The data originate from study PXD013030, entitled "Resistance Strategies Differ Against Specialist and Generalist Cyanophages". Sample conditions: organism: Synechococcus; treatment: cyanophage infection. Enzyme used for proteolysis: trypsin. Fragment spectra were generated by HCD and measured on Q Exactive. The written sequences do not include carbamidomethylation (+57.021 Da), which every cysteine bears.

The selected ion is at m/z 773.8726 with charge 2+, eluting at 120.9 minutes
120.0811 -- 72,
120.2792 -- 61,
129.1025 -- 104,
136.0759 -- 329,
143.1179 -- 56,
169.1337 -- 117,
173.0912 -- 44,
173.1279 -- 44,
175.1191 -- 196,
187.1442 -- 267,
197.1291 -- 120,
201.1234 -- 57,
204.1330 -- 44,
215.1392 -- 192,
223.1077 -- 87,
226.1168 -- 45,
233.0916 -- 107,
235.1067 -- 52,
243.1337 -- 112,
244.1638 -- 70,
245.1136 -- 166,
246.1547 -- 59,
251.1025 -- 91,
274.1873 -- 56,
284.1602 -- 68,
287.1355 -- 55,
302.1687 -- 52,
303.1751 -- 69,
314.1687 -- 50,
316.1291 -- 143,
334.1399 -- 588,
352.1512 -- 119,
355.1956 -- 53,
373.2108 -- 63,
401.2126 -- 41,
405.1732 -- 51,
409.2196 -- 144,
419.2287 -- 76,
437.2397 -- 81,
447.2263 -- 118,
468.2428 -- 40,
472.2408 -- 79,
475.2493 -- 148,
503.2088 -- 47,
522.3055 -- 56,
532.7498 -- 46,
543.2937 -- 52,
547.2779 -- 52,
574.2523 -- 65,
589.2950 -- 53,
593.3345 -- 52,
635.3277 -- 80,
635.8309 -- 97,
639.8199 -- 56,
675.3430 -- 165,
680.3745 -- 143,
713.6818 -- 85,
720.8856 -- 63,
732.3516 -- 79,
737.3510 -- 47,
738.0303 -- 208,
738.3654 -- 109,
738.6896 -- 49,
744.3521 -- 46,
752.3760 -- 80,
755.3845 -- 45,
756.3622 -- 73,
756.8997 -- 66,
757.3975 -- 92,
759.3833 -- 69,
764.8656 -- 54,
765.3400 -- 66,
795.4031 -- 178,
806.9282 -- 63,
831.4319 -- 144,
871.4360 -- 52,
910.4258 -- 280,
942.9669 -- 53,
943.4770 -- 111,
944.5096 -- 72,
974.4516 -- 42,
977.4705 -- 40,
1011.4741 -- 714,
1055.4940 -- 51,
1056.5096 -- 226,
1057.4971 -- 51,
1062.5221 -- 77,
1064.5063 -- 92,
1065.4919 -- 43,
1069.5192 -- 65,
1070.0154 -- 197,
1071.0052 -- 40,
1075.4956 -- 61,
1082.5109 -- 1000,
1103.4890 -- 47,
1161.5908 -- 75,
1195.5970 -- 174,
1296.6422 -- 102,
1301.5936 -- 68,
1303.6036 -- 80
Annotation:
* 175.1191 = y1
* 246.1547 = y2
* 409.2196 = y3
* 522.3055 = y4
* 680.3745 = y6
* 795.4031 = y7
* 910.4258 = y8
* 1011.4741 = y9
* 1082.5109 = y10
* 1195.5970 = y11
* 1296.6422 = y12
* 251.1025 = b2
* 352.1512 = b3
* 1301.5936 = b12
* 1064.5063 = y10-H2O
* 1065.4919 = y10-NH3
* 532.7498 = y10-H2O++
* 589.2950 = y11-H2O++
* 639.8199 = y12-H2O++
* 233.0916 = b2-H2O
* 334.1399 = b3-H2O
* 447.2263 = b4-H2O
* 223.1077 = a2
* 764.8656 = precursor-H2O++
* 173.0912 = internal-AT
* 187.1442 = internal-TI-CO
* 197.1291 = internal-TI-H2O
* 215.1392 = internal-TI
* 235.1067 = internal-YA
* 284.1602 = internal-STI-H2O
* 302.1687 = internal-STI
* 373.2108 = internal-STIA
* 419.2287 = internal-AIYA
* 136.0759 = immonium Y
Candidates: {"YSTIATDDSAIYAR": 0.99}
Mods: none | Calculated mass: 1545.7311 Da | Cleavages seen: 11 of 13 | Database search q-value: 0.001 | Neutral mass: 1545.731 Da